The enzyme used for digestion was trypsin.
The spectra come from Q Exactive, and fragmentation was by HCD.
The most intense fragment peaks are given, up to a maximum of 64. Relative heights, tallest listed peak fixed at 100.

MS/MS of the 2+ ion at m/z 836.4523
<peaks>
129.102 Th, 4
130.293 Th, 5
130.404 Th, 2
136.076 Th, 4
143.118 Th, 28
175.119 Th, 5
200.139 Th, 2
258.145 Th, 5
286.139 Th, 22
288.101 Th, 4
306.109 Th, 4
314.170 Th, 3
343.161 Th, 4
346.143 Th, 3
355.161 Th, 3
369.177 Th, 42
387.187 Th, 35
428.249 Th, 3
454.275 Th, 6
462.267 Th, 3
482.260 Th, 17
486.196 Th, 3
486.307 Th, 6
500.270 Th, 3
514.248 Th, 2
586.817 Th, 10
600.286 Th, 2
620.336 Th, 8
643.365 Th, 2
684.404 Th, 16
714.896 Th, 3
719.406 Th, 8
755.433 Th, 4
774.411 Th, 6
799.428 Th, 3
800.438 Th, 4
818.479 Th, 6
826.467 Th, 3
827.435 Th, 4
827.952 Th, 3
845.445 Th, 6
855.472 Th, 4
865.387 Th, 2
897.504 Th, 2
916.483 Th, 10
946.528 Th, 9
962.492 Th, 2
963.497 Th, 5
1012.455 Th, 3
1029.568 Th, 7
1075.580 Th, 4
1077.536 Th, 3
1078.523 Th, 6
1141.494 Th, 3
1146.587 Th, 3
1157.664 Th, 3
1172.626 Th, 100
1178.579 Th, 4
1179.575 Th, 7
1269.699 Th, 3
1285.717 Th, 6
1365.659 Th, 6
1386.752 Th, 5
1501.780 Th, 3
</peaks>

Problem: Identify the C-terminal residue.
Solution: Arginine, symbol R.

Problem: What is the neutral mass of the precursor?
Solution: That works out to 1670.890 Da: (m/z − 1.00728) × 2.

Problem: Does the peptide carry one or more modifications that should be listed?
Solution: Yes. What should be reported: carbamidomethylation on the N-terminus.

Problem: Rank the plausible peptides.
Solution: [Carbamidomethyl]-LDTLPEGAVVGTSSLR
Chance of being right: 0.85
Next best: other (confidence 0.15)

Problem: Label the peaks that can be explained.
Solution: 143.118 a1; 175.119 y1; 258.145 a2; 286.139 b2; 355.161 internal PEGA; 369.177 b3-H2O; 387.187 b3; 462.267 y4; 482.260 b4-H2O; 500.270 b4; 586.817 y12²⁺; 620.336 y6; 643.365 y13²⁺; 719.406 y7; 818.479 y8; 827.435 precursor-H2O²⁺; 946.528 y10; 1075.580 y11; 1172.626 y12; 1285.717 y13; 1386.752 y14; 1501.780 y15

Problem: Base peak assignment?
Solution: Assignment for m/z 1172.626: y12, i.e. the last 12 residues (PEGAVVGTSSLR), charge 1+.